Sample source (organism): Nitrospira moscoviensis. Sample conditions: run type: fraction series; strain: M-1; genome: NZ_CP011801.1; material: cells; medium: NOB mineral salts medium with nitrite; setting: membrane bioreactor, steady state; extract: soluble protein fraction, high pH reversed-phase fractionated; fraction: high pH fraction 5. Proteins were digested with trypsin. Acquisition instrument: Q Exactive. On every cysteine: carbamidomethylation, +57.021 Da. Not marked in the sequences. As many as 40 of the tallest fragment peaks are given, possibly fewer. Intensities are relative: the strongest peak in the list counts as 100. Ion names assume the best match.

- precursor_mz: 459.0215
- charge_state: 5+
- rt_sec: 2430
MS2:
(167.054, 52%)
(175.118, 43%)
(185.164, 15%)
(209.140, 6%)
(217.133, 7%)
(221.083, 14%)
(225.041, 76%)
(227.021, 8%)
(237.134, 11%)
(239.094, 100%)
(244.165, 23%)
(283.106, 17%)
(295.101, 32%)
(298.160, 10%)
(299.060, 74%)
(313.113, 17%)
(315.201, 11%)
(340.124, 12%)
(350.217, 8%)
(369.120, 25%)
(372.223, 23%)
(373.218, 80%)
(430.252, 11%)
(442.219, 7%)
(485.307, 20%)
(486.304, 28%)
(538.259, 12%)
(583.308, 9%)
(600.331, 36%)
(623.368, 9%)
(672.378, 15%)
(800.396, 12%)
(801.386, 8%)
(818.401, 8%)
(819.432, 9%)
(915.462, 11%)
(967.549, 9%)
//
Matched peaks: 175.118 is y1 +R; 373.218 is y3 +PT; 486.304 is y4 +I; 623.368 is y5 +H; 915.462 is y7 +EY; 583.308 is y9^2+ +HL; 350.217 is b3 +LVH; 185.164 is a2; 340.124 is internal HSD
Sequence: LVHSDAGPSDM(+15.99)HLEYHIPTR (90%)
Mods: oxidation on M11 | Chemical formula: C99H151N29O32S | Calculated monoisotopic mass: 2290.0801 Da | Mass error: -3.9 ppm | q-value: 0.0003 | Protein match: Large ribosomal subunit assembly factor BipA (bipA, A0A0K2GJ89) | Position in protein: 440-459 | Organism: Nitrospira moscoviensis | Residues whose order the peaks leave open: L1-H3, S4-M11, H12-L13, E14-Y15, P18-T19